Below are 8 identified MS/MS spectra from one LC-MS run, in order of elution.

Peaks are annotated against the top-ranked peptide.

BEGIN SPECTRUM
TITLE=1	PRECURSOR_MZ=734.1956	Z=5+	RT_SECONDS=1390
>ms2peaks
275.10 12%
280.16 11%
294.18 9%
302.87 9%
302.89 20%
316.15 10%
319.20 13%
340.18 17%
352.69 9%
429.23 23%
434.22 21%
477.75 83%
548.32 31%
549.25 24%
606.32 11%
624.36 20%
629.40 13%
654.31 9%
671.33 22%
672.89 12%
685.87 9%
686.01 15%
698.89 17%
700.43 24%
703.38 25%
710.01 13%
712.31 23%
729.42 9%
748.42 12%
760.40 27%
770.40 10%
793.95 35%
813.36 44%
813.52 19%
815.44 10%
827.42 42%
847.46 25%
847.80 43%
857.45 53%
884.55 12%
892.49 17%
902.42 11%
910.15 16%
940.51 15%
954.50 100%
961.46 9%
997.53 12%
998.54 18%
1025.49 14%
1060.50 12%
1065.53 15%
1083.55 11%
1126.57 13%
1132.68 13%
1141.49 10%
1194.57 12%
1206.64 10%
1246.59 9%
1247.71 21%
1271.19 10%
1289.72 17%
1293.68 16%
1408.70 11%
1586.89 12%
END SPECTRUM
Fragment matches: y2+ +FK at 294.18 | y5+ +PTN at 606.32 | y6+ +P at 703.38 | y7+ +G at 760.40 | y8+ +P at 857.45 | y8++ at 429.23 | y9+ +P at 954.50 | y9++ at 477.75 | y10+ +E at 1083.55 | y12+ +PI at 1293.68 | y13+ +D at 1408.70 | y24+++ at 847.46 | b6+ at 671.33 | b7+ +V at 770.40 | b8+ +G at 827.42 | b9+ +I at 940.51 | b10+ +G at 997.53 | b11+ +E at 1126.57 | y10-H2O+ at 1065.53 | b6-NH3+ at 654.31 | internal PIE at 340.18 | y24+++ 13C at 847.80 | b10+ 13C at 998.54
Proposed sequence: VKAENEVGIGEPSLPSRPVVAKDPIEPPGPPTNFK at M+1
Estimated probability: 90%
Explained intensity: 49%
Stretches of unproven order: V1-E6, P12-K22, P24-I25, P31-N33, F34-K35

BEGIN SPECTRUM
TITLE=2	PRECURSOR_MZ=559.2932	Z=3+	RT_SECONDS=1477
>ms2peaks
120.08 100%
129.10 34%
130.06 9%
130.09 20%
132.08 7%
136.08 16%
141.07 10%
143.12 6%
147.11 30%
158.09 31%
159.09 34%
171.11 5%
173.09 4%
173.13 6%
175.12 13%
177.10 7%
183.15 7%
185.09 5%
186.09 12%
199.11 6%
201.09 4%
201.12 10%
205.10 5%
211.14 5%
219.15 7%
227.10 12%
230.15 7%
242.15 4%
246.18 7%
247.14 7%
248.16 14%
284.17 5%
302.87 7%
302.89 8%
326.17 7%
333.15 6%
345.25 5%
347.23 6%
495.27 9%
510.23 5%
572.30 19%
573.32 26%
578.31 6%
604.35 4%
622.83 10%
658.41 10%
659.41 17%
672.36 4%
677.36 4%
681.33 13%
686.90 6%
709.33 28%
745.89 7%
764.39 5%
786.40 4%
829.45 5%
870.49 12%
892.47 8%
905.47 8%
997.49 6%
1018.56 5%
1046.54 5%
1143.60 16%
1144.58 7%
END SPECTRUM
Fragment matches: y1+ +K at 147.11 | y2+ +T at 248.16 | y3+ +V at 347.23 | y8+ at 892.47 | y9++ +P at 495.27 | y10+ +G at 1046.54 | y11+ +P at 1143.60 | y11++ at 572.30 | y12++ +T at 622.83 | y13++ +V at 672.36 | y14++ +F at 745.89 | b2+ +NA at 186.09 | b3+ +F at 333.15 | y1-H2O+ at 129.10 | y1-NH3+ at 130.09 | y2-H2O+ at 230.15 | a2+ at 158.09 | internal TP-CO at 171.11 | internal VT-CO at 173.13 | internal IP-CO at 183.15 | internal PS at 185.09 | internal TP at 199.11 | internal VT at 201.12 | internal IP at 211.14 | internal FV-CO at 219.15 | internal FV at 247.14 | Imm-F at 120.08
Proposed sequence: NAFVTPGPPSIPEVTK plus a sodium ion in place of a proton (+21.982 Da), site not determined
Estimated probability: 90%

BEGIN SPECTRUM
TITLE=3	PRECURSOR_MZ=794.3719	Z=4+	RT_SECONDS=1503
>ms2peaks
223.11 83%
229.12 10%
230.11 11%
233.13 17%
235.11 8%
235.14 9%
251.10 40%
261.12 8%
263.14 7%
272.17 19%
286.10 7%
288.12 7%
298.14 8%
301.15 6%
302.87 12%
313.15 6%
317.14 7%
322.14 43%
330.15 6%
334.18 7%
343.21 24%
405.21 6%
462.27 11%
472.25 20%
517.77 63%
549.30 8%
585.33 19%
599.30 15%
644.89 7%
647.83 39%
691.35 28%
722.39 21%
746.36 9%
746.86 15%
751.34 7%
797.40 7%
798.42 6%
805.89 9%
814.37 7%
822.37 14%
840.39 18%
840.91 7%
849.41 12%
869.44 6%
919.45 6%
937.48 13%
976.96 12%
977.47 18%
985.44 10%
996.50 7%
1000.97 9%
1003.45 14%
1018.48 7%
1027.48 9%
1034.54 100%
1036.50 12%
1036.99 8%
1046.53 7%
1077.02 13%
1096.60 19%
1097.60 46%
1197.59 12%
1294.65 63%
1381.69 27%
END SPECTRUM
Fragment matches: y2+ +PR at 272.17 | y3+ +A at 343.21 | y4+ +E at 472.25 | y5+ +L at 585.33 | y6+ +H at 722.39 | y8+ +SQ at 937.48 | y9+ +P at 1034.54 | y9++ at 517.77 | y10+ +Y at 1197.59 | y10++ at 599.30 | y11+ +P at 1294.65 | y11++ at 647.83 | y12+ +S at 1381.69 | y12++ at 691.35 | y14++ +TQ at 805.89 | y15++ +S at 849.41 | y18++ +TSD at 1000.97 | b2+ +SY at 251.10 | b3+ +A at 322.14 | b8+ at 840.39 | b9+ +Y at 1003.45 | y13-H2O++ at 746.36 | y13-NH3++ at 746.86 | y15-NH3++ at 840.91 | y19-H2O++ at 1027.48 | y20-H2O++ at 1077.02 | b7-H2O+ at 751.34 | b8-H2O+ at 822.37 | b9-H2O+ at 985.44 | a2+ at 223.11 | internal TQ at 230.11 | internal PY-CO at 233.13 | internal YA at 235.11 | internal YV-CO at 235.14 | internal PY at 261.12 | internal YV at 263.14 | internal EAP at 298.14 | internal TQA at 301.15 | internal QSP at 313.15 | internal STQ at 317.14 | internal AYV at 334.18 | internal AAYV at 405.21
Proposed sequence: SYAFTQAAYVATSDSTQSPYPSQHLEAPR at M+1
Estimated probability: 99%
Explained intensity: 79%
Stretches of unproven order: S1-Y2, F4-A8, V10-A11, T12-D14, T16-Q17, S22-Q23, P28-R29

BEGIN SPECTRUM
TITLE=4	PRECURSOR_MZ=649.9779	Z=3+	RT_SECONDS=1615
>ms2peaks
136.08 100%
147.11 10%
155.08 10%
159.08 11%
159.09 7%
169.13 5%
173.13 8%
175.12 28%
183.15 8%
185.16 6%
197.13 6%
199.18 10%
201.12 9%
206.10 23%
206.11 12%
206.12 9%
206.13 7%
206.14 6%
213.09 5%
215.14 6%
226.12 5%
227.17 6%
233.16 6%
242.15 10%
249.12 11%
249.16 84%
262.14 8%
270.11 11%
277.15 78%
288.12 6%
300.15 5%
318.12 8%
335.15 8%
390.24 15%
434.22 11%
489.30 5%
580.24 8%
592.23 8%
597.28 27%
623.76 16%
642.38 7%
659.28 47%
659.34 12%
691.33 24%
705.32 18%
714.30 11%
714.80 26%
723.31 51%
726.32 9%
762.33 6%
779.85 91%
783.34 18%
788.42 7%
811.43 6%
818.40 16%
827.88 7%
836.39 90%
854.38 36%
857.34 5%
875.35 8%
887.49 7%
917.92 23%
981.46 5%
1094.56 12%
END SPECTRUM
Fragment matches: y1+ +R at 175.12 | y2+ +C[+57.0215] at 335.15 | y3+ +V at 434.22 | y4+ +Y at 597.28 | y5+ +E at 726.32 | y6+ +G at 783.34 | y7+ +A at 854.38 | y10++ +PAD[+21.9819] at 580.24 | y11++ +S at 623.76 | y12++ +A at 659.28 | y13++ +Q at 723.31 | y14++ +L at 779.85 | y15++ +I at 836.39 | y16++ +Y at 917.92 | b2+ +LY at 277.15 | b3+ +I at 390.24 | y2-NH3+ at 318.12 | y13-H2O++ at 714.30 | y13-NH3++ at 714.80 | y15-NH3++ at 827.88 | a2+ at 249.16 | internal AS at 159.08 | internal IL-CO at 199.18 | internal IL at 227.17 | internal LQ at 242.15 | Imm-Y at 136.08
Proposed sequence: LYILQASPADAGEYVC[+57.0215]R with a sodium ion in place of a proton (+21.982 Da); the site is not settled
Estimated probability: 90%

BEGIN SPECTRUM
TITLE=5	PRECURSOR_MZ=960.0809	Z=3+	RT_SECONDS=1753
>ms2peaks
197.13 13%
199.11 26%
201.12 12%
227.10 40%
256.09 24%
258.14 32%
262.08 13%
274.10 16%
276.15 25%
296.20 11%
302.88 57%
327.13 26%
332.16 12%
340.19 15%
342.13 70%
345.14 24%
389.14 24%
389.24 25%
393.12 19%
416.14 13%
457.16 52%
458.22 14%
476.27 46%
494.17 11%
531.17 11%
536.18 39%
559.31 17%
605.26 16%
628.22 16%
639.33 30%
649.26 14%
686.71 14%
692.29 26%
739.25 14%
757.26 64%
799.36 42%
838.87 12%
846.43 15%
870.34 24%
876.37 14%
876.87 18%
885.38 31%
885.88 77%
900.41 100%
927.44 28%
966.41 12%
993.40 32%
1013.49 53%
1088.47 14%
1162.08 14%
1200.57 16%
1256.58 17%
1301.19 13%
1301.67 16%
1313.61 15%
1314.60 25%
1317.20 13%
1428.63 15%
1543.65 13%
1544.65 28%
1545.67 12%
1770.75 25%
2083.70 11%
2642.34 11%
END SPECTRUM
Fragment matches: y2+ +EK at 276.15 | y3+ +I at 389.24 | y4+ +S at 476.27 | y5+ +Y at 639.33 | y6+ +C[+57.0215] at 799.36 | y7+ +T at 900.41 | y8+ +I at 1013.49 | y11+ +GGE at 1256.58 | y12+ +G at 1313.61 | y13+ +D at 1428.63 | y14+ +D at 1543.65 | y16++ +PE at 885.38 | b3+ +ADS at 274.10 | b4+ +A at 345.14 | b5+ +I at 458.22 | b6+ +M[+15.9949] at 605.26 | b7+ +S at 692.29 | b9+ +WD at 993.40 | y2-H2O+ at 258.14 | y16-H2O++ at 876.37 | y16-NH3++ at 876.87 | b3-H2O+ at 256.09 | b4-H2O+ at 327.13 | b10-H2O+ at 1088.47 | internal PE-CO at 199.11 | internal SI at 201.12 | internal PE at 227.10 | internal TC[+57.0215] at 262.08 | internal IPE at 340.19 | internal PED at 342.13 | internal SWD at 389.14 | internal PEDD at 457.16 | internal M[+15.9949]SWD at 536.18 | y16++ 13C at 885.88 | y14+ 13C at 1544.65
Proposed sequence: ADSAIM[+15.9949]SWDIPEDDGGGEITC[+57.0215]YSIEK at M+3
Estimated probability: 99%
Explained intensity: 66%
Stretches of unproven order: A1-S3, W8-D9, P11-E12, G16-E18, E25-K26

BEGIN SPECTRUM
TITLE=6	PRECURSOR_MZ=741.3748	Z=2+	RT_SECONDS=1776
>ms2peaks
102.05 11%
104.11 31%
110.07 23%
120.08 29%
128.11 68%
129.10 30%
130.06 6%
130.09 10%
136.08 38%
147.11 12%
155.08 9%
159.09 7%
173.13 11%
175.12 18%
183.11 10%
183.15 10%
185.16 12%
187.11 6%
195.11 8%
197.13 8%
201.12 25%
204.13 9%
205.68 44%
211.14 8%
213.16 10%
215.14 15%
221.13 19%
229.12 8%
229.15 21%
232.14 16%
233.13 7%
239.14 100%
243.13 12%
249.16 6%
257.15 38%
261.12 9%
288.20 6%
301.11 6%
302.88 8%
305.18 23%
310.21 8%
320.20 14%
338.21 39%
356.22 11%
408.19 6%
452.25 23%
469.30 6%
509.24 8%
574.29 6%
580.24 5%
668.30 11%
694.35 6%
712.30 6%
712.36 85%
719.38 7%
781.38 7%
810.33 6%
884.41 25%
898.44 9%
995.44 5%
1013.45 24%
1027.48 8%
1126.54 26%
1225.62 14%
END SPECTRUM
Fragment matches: y1+ +K at 147.11 | y2+ +G at 204.13 | y3+ +T at 305.18 | y4+ +F at 452.25 | y6+ +PY at 712.36 | y8+ +GD at 884.41 | y9+ +E at 1013.45 | y10+ +L at 1126.54 | y11+ +V at 1225.62 | b2+ +[+42.0106]-LT at 257.15 | b3+ +V at 356.22 | b4+ +L at 469.30 | y1-H2O+ at 129.10 | y1-NH3+ at 130.09 | y2-NH3+ at 187.11 | y6-H2O+ at 694.35 | y9-H2O+ at 995.44 | b2-H2O+ at 239.14 | b3-H2O+ at 338.21 | a1+ at 128.11 | a2+ at 229.15 | internal TV-CO at 173.13 | internal TV-H2O at 183.11 | internal VL-CO at 185.16 | internal TV at 201.12 | internal VL at 213.16 | internal LE-CO at 215.14 | internal PY-CO at 233.13 | internal LE at 243.13 | internal PY at 261.12 | internal PYF at 408.19 | internal PYFT at 509.24 | Imm-E at 102.05 | Imm-F at 120.08 | Imm-Y at 136.08
Proposed sequence: [+42.0106]-LTVLEGDPYFTGK
Estimated probability: 85%
Explained intensity: 71%
Stretches of unproven order: L1-T2, G6-D7, P8-Y9

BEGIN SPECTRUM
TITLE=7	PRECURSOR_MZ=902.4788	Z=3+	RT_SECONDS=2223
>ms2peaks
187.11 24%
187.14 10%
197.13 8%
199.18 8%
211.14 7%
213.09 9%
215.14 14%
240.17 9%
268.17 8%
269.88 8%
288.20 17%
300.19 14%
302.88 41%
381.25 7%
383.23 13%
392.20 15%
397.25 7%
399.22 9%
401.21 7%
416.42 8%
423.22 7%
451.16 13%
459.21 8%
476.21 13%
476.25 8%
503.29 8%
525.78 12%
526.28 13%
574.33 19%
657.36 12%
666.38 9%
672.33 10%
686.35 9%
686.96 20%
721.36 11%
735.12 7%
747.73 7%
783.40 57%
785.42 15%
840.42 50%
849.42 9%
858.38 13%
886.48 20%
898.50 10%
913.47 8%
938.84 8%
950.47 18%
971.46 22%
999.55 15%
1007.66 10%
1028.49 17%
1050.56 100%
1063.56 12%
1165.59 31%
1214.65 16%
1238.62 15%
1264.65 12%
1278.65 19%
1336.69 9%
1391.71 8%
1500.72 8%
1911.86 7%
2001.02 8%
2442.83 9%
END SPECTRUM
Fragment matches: y2+ +LR at 288.20 | y4+ +SQ at 503.29 | y5+ +A at 574.33 | y6+ +M[+15.9949] at 721.36 | y7+ +Q at 849.42 | y8+ +T at 950.47 | y9+ +L at 1063.56 | y11+ +SQ at 1278.65 | b2+ +SV at 187.11 | b3+ +L at 300.19 | y6-CH4SO+ at 657.36 | y7-CH4SO+ at 785.42 | y8-CH4SO+ at 886.48 | y9-CH4SO+ at 999.55 | y11-CH4SO+ at 1214.65 | b4-H2O+ at 383.23
Proposed sequence: SVLTQPGAYSPVLISQLTQM[+15.9949]ASQLR at M+1
Estimated probability: 85%
Competing matches: SVLTQ[+0.9840]PGAYSPVLISQLTQM[+15.9949]ASQLR (5%)
Explained intensity: 25%
Stretches of unproven order: S1-V2, T4-I14, S15-Q16, S22-Q23, L24-R25

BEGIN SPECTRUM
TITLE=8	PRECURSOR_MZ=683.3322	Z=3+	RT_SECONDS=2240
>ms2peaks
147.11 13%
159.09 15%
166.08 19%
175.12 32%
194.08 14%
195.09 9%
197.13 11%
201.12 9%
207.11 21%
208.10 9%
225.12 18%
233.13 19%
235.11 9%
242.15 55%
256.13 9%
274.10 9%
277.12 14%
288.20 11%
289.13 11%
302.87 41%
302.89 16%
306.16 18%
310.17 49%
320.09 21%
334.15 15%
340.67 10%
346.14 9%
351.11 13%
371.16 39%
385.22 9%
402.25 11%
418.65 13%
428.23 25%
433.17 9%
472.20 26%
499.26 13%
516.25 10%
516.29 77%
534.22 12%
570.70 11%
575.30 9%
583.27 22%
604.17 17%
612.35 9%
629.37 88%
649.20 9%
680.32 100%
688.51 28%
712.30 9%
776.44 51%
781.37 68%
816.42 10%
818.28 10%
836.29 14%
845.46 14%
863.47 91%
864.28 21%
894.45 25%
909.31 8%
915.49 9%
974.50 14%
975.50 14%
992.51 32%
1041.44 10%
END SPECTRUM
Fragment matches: y1+ +K at 147.11 | y2+ +Y at 310.17 | y5+ +SAD at 583.27 | y6+ +P at 680.32 | y6++ at 340.67 | y7+ +T at 781.37 | y8+ +L at 894.45 | b2+ +IQ at 242.15 | b3+ +W at 428.23 | b4+ +F at 575.30 | b8+ at 1041.44 | b2-NH3+ at 225.12 | internal PSA at 256.13 | internal SAD at 274.10 | internal N[+0.9840]GM[+15.9949] at 320.09 | internal PSAD at 371.16 | internal N[+0.9840]GM[+15.9949]L at 433.17 | internal PSADY at 534.22 | Imm-W at 159.09
Proposed sequence: IQWFFN[+0.9840]GM[+15.9949]LLTPSADYK
Estimated probability: 90%
Explained intensity: 36%
Stretches of unproven order: I1-Q2, F5-M8, S13-D15

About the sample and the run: Sample organism: Mus musculus. Sample conditions: genotype: wild type; treatment: anti-MCCA antibody pull-down. For digestion, trypsin was used. Which instrument and fragmentation? Q Exactive and HCD.